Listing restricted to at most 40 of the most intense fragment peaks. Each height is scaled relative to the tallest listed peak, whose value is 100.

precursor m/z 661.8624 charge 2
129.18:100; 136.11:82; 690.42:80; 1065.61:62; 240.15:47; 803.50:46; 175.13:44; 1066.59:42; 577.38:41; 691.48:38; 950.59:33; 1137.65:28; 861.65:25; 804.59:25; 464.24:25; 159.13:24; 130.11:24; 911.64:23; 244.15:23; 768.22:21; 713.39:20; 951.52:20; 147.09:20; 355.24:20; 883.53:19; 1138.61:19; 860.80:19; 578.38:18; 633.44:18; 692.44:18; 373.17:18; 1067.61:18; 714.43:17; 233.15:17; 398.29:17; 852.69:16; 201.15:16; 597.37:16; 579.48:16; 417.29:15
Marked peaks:
y1: 175.13
y4: 464.24
y5: 577.38
y6: 690.42
y7: 803.50
y8: 950.59
y9: 1065.61
y10++: 597.37
b3: 373.17
b5: 633.44
b2-H2O: 240.15
b3-H2O: 355.24
y5 13C: 578.38
y6 13C: 691.48
y7 13C: 804.59
y8 13C: 951.52
y9 13C: 1066.59
Candidate sequences: {"EKDFIILSCVR": "99%"}
PTMs: none
Molecular formula: C59H99N15O17S
Calculated monoisotopic mass: 1321.7064 Da
Precursor error: +2.9 ppm
Intensity explained: 50%
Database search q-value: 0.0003
Neutral mass: 1321.710 Da
Stretches of unproven order: S8-V10

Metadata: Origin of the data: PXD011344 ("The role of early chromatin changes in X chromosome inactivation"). Derived from Mus musculus. Experimental condition: strain: TX1072 female embryonic stem cell line or derived clone; material: embryonic stem cell nuclear extract; extract: anti-FLAG immunoprecipitation, on-bead digest. Digestion enzyme: trypsin. Instrument: Orbitrap Fusion (fragmentation by HCD). Fragment masses are of low resolution, good to about 0.5 m/z.